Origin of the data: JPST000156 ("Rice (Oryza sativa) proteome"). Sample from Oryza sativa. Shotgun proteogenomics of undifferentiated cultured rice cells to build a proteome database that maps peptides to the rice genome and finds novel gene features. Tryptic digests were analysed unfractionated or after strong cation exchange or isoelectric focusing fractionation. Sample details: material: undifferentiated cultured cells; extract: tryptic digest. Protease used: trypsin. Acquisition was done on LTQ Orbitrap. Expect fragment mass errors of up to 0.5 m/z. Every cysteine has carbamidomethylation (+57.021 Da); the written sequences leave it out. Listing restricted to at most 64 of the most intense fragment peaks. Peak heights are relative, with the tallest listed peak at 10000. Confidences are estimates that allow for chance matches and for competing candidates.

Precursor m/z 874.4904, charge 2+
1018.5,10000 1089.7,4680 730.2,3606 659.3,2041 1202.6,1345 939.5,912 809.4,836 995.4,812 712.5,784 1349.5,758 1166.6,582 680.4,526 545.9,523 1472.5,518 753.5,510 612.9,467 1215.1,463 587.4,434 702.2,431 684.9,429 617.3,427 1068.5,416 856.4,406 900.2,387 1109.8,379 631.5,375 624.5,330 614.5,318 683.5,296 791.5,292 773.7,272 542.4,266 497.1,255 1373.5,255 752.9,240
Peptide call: LADVFLAPQIYAAVTR
Estimated confidence: 0.90
PTMs: none; Formula: C82H130N20O22; Calculated mass: 1746.9669 Da; Precursor mass error: -0.3 ppm; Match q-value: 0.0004
Peaks accounted for: 680.4 y6+, 1018.5 y9+, 1089.7 y10+, 1202.6 y11+, 1349.5 y12+, 659.3 b6+, 730.2 b7+, 1068.5 b10+, 1373.5 b13+, 809.4 b8-H2O+, 702.2 a7+